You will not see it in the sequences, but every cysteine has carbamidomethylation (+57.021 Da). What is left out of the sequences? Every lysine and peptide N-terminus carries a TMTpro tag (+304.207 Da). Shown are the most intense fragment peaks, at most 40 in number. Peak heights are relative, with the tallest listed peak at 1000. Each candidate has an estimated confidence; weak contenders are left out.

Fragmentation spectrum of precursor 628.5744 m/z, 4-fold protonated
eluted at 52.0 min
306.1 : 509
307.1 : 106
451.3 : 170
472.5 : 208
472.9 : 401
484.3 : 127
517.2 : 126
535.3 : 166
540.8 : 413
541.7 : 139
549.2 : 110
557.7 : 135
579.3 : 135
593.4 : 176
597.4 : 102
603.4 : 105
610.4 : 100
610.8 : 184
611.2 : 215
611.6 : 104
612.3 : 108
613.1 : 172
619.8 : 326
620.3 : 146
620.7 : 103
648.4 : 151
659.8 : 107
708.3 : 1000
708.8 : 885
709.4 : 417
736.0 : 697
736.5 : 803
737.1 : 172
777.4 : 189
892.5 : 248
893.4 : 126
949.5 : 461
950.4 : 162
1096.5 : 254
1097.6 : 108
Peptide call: ETLEDGFPVHDGKGDMR
Confidence: firm, 99%
Chemical formula: C96[13C]14H173N25[15N]4O35S | Monoisotopic mass: 2510.2721 Da | Mass error: -1.4 ppm | Intensity explained: 53% | Backbone bonds with an ion: 10 of 16 | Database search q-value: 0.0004 | Protein: Heme oxygenase 2 (HMOX2, P30519) | Organism: Homo sapiens | Measured neutral mass: 2510.268 Da
Ions assigned: y10²⁺ = 708.3; b15³⁺ = 736.5; y2 = 306.1; b6 = 949.5; y12³⁺ = 540.8; y10³⁺ = 472.9; b7 = 1096.5; b5 = 892.5; b4 = 777.4; y8²⁺ = 610.8; b2 = 535.3; b6 isotope = 950.4; b3 = 648.4; y6²⁺ = 484.3; b2-H2O = 517.2; b7 isotope = 1097.6; y9²⁺ or y15³⁺ = 659.8; b8²⁺ = 597.4

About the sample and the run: Organism: Homo sapiens. The sample: strain: Ramos; material: cells; extract: streptavidin enrichment of probe-labelled proteins (protein-directed ABPP); method: TMT multiplex, MS3, Orbitrap; multiplexed conditions: DMSO or competitors FWG-1A, FWG-1B, FWG-2A, FWG-2B (50 µM, 3 h) followed by alkyne probes FWG-3A, FWG-3B, FWG-4A, FWG-4B (10 µM, 1 h); fraction: 05. The protease here was trypsin. Precursors were fragmented using CID. Low-resolution MS/MS; allow 0.5 m/z on fragment masses.